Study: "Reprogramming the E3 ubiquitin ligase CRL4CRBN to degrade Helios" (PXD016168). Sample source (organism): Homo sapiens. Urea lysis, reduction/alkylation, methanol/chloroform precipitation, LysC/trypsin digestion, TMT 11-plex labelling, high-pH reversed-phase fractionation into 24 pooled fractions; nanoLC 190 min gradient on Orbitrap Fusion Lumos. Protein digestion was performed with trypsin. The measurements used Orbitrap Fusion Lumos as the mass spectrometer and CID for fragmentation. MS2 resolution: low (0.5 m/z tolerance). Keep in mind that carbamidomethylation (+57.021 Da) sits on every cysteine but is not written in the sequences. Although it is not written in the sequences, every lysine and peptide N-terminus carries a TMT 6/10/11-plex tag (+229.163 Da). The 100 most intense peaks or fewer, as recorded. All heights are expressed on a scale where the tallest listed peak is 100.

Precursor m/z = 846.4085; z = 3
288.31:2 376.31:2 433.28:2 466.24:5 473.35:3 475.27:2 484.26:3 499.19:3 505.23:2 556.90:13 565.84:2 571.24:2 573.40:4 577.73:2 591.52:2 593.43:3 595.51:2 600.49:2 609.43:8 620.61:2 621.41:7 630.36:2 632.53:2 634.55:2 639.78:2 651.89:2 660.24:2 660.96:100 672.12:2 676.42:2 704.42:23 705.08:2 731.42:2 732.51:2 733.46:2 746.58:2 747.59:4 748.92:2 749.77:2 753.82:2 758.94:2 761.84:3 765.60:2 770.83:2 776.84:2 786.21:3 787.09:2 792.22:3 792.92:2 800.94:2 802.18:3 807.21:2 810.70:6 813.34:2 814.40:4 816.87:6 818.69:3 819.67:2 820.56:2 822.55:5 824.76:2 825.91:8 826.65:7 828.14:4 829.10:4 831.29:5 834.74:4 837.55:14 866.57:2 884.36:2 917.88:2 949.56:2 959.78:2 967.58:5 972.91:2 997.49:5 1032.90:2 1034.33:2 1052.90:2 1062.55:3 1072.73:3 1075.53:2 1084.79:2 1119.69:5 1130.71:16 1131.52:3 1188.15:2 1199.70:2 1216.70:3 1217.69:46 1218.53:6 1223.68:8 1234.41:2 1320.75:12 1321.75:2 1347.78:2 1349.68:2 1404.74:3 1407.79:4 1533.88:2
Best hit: GSVYETTYSPPECPFCGK
Est. probability: 99%
PTMs: only the fixed ones
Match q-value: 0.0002
Protein's organism: Homo sapiens
Precursor neutral mass: 2536.204 Da
Stretches of unproven order: G1-V3, Y4-T6, P11-E12, P14-F15, C16-K18
Peak assignments: {"473.35": "b(3)", "556.90": "b(8)-H2O^2", "593.43": "y(3)", "609.43": "b(9)^2", "660.96": "y(9)^2", "704.42": "y(10)^2", "820.56": "y(5)-NH3", "837.55": "y(5)", "866.57": "b(6)", "949.56": "b(7)-H2O", "967.58": "b(7)", "997.49": "y(6)", "1130.71": "b(8)", "1131.52": "b(8) M+1", "1217.69": "b(9)", "1218.53": "b(9) M+1", "1223.68": "y(8)", "1320.75": "y(9)", "1321.75": "y(9) M+1", "1407.79": "y(10)"}